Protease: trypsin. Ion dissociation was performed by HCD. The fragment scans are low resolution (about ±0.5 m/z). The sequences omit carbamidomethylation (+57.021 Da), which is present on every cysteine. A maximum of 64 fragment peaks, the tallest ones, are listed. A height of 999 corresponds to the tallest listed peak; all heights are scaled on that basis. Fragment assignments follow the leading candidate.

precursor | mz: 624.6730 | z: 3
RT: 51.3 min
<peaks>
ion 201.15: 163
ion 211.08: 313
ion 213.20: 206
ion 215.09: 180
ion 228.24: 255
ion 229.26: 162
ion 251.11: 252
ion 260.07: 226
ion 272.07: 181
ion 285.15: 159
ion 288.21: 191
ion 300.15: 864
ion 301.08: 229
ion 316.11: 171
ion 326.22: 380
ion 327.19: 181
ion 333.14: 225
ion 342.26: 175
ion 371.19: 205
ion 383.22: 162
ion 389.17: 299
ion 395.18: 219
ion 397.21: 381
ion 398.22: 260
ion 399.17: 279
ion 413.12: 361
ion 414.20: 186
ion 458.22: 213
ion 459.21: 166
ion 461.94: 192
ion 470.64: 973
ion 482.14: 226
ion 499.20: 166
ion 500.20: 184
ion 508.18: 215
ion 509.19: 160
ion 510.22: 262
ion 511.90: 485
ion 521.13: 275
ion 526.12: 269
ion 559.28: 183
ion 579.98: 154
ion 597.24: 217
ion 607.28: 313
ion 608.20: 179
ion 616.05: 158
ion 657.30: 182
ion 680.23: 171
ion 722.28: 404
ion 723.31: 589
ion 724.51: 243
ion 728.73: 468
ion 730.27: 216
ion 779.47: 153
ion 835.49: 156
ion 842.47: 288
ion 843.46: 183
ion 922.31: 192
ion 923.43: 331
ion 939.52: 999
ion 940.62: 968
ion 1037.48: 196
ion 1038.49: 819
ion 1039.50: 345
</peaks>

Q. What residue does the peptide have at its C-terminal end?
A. Lysine, i.e. K.

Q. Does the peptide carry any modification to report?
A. None.

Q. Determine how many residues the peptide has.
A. Residues: 17.

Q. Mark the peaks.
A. y8 = 939.52; y8^2+ = 470.64; b3 = 300.15; y3 = 397.21; y7 = 842.47; b4 = 399.17; y4 or b5-17 = 510.22; y2 = 260.07; b9-18^2+ = 458.22; a4 = 371.19; y5 = 657.30; a3 = 272.07

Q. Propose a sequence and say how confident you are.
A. GELVQGFTTPGQFLHLK [firm, 99%]

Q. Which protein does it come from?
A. Dihydroorotate dehydrogenase B (NAD(+)), electron transfer subunit (pyrK, P25983), residues 25 to 41.